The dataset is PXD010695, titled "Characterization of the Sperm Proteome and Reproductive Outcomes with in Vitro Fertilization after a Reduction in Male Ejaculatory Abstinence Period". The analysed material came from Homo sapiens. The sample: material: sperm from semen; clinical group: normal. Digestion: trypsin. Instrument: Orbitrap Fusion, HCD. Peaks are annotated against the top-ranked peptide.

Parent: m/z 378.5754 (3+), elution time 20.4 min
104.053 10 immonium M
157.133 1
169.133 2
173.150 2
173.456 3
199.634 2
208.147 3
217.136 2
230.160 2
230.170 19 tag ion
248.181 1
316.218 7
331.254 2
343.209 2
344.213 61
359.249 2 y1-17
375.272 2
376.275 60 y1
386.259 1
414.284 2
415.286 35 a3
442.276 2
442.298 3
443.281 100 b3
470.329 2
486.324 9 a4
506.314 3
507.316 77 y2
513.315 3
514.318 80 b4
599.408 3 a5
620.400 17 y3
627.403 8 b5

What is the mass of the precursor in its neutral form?
From (m/z − 1.00728) × 3 we get 1132.704 Da.

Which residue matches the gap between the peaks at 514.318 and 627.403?
The gap comes to 113.085. The residue that fits is leucine or isoleucine (L/I), residue mass 113.084.

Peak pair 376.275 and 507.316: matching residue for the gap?
A residue mass of 131.040, that of methionine (M), matches the observed gap of 131.041.

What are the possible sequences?
[+229.1629]-AAAALMK[+229.1629] [0.95]